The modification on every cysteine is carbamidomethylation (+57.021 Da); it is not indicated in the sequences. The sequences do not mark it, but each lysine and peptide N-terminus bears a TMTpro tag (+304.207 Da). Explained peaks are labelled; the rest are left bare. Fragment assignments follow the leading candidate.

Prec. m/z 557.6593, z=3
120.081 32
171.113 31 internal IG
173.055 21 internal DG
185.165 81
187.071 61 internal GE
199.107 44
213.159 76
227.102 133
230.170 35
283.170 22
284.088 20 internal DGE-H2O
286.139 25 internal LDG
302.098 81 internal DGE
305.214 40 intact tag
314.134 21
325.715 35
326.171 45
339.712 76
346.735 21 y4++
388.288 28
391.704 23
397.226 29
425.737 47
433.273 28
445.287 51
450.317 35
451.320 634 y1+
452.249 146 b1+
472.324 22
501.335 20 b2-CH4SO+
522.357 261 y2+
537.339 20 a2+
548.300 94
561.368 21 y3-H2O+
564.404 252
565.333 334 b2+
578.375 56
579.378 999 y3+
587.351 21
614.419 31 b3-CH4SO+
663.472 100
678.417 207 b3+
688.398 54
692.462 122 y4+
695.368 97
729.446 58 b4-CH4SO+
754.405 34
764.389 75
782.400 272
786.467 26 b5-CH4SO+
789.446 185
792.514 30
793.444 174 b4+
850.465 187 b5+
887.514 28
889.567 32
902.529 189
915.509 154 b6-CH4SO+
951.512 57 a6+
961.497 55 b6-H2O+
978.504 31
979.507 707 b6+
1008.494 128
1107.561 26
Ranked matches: {"M[+15.9949]LLDGEIGAK": "very high, 99%"}
Formula: C61[13C]14H129N13[15N]4O22S | Monoisotopic mass: 1669.9570 Da | Precursor error: -0.5 ppm | Bond coverage: 9 of 9 | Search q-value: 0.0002

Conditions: The origin of the sample is Homo sapiens. Sample conditions: strain: GSC456; material: glioblastoma stem cells; health: glioblastoma; fraction: 04. Peptides were generated by digestion with trypsin. MS2 spectra: HCD, acquired on Orbitrap Fusion Lumos.